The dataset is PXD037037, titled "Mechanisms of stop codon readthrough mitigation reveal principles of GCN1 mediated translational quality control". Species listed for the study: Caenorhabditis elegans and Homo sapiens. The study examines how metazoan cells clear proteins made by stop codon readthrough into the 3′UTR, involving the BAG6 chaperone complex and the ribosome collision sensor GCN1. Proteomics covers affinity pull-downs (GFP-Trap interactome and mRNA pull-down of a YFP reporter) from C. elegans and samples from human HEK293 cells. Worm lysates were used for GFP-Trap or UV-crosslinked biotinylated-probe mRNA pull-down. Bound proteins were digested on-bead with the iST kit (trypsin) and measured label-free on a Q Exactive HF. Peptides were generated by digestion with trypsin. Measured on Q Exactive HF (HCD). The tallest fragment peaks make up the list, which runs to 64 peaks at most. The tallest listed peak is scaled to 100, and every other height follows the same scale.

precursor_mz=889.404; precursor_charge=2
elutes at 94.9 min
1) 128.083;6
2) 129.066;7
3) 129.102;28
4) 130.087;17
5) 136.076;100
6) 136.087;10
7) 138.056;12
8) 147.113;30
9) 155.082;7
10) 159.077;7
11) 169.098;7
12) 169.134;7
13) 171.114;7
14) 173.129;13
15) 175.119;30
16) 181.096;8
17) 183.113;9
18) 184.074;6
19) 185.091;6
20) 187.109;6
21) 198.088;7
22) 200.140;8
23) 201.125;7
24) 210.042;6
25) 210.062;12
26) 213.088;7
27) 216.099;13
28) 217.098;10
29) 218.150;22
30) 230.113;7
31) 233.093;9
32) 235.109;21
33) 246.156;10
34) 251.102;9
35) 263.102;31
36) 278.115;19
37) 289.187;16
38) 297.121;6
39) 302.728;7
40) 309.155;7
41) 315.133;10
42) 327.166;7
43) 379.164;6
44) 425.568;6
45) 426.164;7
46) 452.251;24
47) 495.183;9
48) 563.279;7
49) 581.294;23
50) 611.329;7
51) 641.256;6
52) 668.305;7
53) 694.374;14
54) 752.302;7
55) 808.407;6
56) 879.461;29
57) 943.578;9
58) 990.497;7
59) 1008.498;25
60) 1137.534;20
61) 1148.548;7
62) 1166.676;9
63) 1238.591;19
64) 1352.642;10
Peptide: FDYNTEEGQLEYAAK, probability 99%
Bonds covered: 12 of 14; Species: Caenorhabditis elegans; Residues the ladder does not order: F1-D2, G8-Q9
Ion assignments:
m/z 136.08: immonium Y
m/z 263.10: b2
m/z 147.11: y1
m/z 879.46: y8
m/z 129.10: y1-H2O
m/z 1008.50: y9
m/z 452.25: y4
m/z 581.29: y5
m/z 218.15: y2
m/z 235.11: a2
m/z 1137.53: y10
m/z 278.12: int(YN)
m/z 1238.59: y11
m/z 130.09: y1-NH3
m/z 289.19: y3
m/z 694.37: y6
m/z 216.10: int(NT)
m/z 1352.64: y12
m/z 315.13: int(EGQ)
m/z 200.14: y2-H2O
m/z 198.09: int(NT-H2O)
m/z 426.16: b3
m/z 563.28: y5-H2O
m/z 990.50: y9-H2O
m/z 668.31: y12-NH3 2+
m/z 201.13: y2-NH3
m/z 641.26: b5
m/z 379.16: int(YNT)
m/z 297.12: int(EGQ-H2O)